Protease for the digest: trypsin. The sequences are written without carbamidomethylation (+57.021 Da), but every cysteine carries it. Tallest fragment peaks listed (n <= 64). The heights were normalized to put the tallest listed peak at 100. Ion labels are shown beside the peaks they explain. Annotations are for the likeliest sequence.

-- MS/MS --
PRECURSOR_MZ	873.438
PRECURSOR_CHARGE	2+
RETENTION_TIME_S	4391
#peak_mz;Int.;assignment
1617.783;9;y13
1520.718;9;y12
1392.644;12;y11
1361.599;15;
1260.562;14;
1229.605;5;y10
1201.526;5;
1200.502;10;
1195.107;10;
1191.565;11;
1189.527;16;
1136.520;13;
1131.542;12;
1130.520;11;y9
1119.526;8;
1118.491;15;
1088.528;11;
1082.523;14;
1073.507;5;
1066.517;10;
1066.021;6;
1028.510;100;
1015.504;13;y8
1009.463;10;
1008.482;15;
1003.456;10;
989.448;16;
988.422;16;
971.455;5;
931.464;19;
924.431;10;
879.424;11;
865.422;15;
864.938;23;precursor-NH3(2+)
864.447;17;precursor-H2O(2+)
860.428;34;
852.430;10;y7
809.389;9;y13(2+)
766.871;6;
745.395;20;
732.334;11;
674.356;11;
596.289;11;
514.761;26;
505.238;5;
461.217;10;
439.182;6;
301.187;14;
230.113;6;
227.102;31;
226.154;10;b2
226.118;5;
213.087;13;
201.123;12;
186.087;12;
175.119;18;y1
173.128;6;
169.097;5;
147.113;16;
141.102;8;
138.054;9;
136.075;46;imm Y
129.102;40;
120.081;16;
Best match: KPQYVDYGIMYVNR (99%)
PTMs: none; Molecular formula: C80H120N20O22S; Share of listed intensity explained: 21%; Backbone bonds with an ion: 8 of 13; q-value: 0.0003; Neutral mass: 1744.861 Da; Order not shown by the fragments: G8-N13